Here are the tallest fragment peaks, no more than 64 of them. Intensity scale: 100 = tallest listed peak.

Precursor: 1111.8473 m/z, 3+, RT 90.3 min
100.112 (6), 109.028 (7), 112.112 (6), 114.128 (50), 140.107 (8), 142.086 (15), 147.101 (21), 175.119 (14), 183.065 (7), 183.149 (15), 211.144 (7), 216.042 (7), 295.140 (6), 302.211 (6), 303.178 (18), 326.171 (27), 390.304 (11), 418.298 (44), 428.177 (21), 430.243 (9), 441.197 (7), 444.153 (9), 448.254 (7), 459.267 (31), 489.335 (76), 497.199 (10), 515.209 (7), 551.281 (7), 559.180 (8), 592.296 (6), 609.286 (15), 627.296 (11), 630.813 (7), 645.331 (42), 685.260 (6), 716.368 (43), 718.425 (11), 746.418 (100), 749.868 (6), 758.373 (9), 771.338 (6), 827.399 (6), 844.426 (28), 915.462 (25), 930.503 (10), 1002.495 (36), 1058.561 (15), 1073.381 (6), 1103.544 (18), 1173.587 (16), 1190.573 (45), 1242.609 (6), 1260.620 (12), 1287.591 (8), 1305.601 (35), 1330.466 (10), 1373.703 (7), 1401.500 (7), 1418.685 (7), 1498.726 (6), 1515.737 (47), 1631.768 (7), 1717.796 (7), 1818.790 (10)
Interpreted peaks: y1 at 175.119, int. PL-28 at 183.149, int. PL at 211.144, immonium Y(ph) at 216.042, y2 at 303.178, int. DPL at 326.171, a1 at 390.304, b1 at 418.298, int. PSQD at 428.177, int. DPLD at 441.197, int. SLY[Phospho] at 444.153, y4 at 459.267, b2 at 489.335, int. PSQDS at 515.209, int. DSLY[Phospho] at 559.180, y6 at 645.331, int. PC[Carbamidomethyl]PSQD at 685.260, y7 at 716.368, a4 at 718.425, b4 at 746.418, y15^2+ at 758.373, y8-17 at 827.399, y8 at 844.426, y9 at 915.462, b6 at 930.503, y10 at 1002.495, b7 at 1058.561, y11 at 1103.544, b8 at 1173.587, y12 at 1190.573, b9-18 at 1242.609, b9 at 1260.620, y13-18 at 1287.591, y13 at 1305.601, b10 at 1373.703, y14 at 1418.685, y15 at 1515.737, y17 at 1717.796, b13 at 1818.790
Putative peptide: [TMTpro]-IAPC[Carbamidomethyl]PSQDSLY[Phospho]SDPLDSTSAQAGEGVQR
How sure: probable
Other candidates: [TMTpro]-IAPC[Carbamidomethyl]PSQDSLYS[Phospho]DPLDSTSAQAGEGVQR (outside chance)
PTMs: a TMTpro tag on the N-terminus, carbamidomethylation on C4 and phosphorylation on Y11
Calculated mass: 3332.5193 Da
Matched intensity: 77%
Backbone bonds with an ion: 22 of 27
Protein: Docking protein 1 (DOK1, Q99704)
Stretches of unproven order: P3-C4, P5-S6, S12-D13, G23-E24, G25-V26

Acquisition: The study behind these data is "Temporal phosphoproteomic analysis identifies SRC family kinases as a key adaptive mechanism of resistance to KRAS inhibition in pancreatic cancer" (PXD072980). This one is from Homo sapiens. Experimental condition: strain: Panc 04.03; material: pancreatic cancer cells. enzyme=trypsin. Instrument: Orbitrap Exploris 480, HCD.